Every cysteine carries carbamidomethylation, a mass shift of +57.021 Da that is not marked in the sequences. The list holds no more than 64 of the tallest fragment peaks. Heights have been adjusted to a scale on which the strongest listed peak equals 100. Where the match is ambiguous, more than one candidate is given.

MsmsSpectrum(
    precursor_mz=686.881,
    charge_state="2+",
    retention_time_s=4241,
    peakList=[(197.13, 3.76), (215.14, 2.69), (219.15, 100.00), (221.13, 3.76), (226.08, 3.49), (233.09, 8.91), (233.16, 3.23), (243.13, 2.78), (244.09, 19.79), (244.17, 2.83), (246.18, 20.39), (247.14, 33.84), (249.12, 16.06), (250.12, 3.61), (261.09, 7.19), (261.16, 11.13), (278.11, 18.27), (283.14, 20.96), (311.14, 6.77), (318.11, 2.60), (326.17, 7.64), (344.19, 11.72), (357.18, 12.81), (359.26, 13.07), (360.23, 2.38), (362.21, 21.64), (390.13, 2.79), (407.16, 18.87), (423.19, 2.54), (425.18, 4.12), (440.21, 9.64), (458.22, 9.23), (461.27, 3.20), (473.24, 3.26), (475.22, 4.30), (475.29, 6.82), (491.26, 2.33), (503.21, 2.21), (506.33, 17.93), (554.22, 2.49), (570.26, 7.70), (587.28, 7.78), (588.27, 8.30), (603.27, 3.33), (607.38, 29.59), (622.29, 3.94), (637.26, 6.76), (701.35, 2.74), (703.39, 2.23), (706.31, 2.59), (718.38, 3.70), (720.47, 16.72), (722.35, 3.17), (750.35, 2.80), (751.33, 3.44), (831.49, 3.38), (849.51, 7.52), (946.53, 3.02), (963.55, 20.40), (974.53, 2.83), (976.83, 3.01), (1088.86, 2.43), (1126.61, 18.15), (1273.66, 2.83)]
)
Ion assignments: {"197.13": "int(LT-H2O)", "215.14": "int(LT)", "219.15": "a2", "221.13": "int(TF-CO)", "226.08": "int(NE-H2O)", "233.16": "int(FL-CO)", "243.13": "int(EL)", "244.09": "int(NE)", "246.18": "y2", "247.14": "b2", "249.12": "int(TF)", "261.16": "int(FL)", "278.11": "int(YN)", "283.14": "int(FY-CO)", "311.14": "int(FY)", "344.19": "int(LTF-H2O)", "357.18": "int(NEL)", "359.26": "y3", "360.23": "int(FLV)", "362.21": "int(LTF)", "407.16": "int(YNE)", "425.18": "int(FYN)", "458.22": "int(NELT)", "461.27": "int(TFLV)", "475.29": "int(LTFL)", "506.33": "y4", "554.22": "int(FYNE)", "607.38": "y5", "720.47": "y6", "831.49": "y7-H2O", "849.51": "y7", "946.53": "y8-NH3", "963.55": "y8", "1126.61": "y9"}
Candidates:
* VFYNELTFLVK, 0.99
Formula: C68H101N13O17 | Intensity explained: 79% | Cleavages seen: 8 of 10 | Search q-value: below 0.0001 | Organism: Leishmania mexicana | Precursor neutral mass: 1371.747 Da

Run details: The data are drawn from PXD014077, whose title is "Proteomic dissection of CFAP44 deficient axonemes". The material is from Leishmania mexicana MHOM/GT/2001/U1103. Conditions of this sample: strain: MHOM/GT/2001/U1103 Cas9 T7; material: flagellar skeletons (axonemes) of promastigotes; genotype: parental (Cas9 T7); extract: detergent- and salt-insoluble flagellar skeleton fraction. The protease here was trypsin. Fragment spectra were generated by HCD and measured on Q Exactive.